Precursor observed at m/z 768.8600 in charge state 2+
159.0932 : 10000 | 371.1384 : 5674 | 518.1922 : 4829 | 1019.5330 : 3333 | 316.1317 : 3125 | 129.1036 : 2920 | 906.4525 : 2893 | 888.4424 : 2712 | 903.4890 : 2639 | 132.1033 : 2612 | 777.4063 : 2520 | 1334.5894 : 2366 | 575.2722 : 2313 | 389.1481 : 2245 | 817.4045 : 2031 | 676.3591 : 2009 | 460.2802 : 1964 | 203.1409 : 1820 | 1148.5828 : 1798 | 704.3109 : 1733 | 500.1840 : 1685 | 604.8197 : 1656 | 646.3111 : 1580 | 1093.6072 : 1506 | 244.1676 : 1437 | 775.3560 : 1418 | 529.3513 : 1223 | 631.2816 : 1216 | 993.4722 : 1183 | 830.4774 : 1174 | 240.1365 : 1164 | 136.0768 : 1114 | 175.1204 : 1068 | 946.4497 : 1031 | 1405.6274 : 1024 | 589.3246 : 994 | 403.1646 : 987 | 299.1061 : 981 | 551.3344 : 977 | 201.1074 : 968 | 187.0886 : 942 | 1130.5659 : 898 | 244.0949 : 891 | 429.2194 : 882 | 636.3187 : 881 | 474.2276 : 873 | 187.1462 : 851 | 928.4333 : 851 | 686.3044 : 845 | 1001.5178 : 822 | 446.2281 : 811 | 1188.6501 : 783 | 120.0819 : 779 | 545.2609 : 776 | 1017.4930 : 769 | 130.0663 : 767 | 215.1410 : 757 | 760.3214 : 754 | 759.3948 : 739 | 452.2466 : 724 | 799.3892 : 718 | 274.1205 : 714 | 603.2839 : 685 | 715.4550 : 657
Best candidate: DSWELETSEKEAL
Conf.: 0.99
Theoretical neutral mass: 1535.6991 Da; Cleavages seen: 9 of 12; Protein match: FK506-binding protein-like (FKBPL, Q9UIM3); Location: 197-209; Measured neutral mass: 1535.705 Da; Residues the ladder does not order: D1-W3, K10-E11
Peak identities:
ion	m/z
y1 +L	132.1033
y2 +A	203.1409
y4 +KE	460.2802
y5 +E	589.3246
y6 +S	676.3591
y7 +T	777.4063
y8 +E	906.4525
y9 +L	1019.5330
y10 +E	1148.5828
b3 +DSW	389.1481
b4 +E	518.1922
b5 +L	631.2816
b6 +E	760.3214
b11	1334.5894
b12 +A	1405.6274
y7-18	759.3948
y8-18	888.4424
y9-18	1001.5178
y10-18	1130.5659
b3-18	371.1384
b4-18	500.1840
a5	603.2839
internal SW	274.1205
internal WE	316.1317
internal SWE	403.1646
internal WEL	429.2194
internal TSEK	446.2281
internal SEKE	474.2276
immonium W	159.0932

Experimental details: The sample was sourced from Homo sapiens. The fragmentation method was HCD.